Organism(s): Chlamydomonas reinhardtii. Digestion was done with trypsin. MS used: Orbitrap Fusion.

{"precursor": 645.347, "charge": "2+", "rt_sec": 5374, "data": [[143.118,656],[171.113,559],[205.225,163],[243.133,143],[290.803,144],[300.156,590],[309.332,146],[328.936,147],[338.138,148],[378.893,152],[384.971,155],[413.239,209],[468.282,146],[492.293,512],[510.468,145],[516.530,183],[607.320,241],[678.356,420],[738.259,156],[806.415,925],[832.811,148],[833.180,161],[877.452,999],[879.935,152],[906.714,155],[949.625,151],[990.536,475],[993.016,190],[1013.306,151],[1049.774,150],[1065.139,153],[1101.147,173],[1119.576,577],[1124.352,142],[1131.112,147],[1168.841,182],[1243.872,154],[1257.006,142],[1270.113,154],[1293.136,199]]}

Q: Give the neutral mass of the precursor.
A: M = (m/z − 1.00728) × 2 = 1288.679 Da.

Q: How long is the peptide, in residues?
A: Number of residues: 12.

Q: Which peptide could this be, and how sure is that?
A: AVELAQADGLFR, 99%

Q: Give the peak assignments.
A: {"a2": 143.118, "b2": 171.113, "internal-EL": 243.133, "b3": 300.156, "b4": 413.239, "y4": 492.293, "y5": 607.320, "y6": 678.356, "y7": 806.415, "y8": 877.452, "y9": 990.536, "y10": 1119.576}

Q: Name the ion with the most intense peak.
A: That's y8 at m/z 877.452, in other words the last 8 residues (AQADGLFR), charge 1+.

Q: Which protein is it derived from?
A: Clathrin heavy chain (CHLRE_02g101400v5, A0A2K3E2B8), residues 1535 to 1546.

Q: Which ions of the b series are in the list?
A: b2, b3 and b4.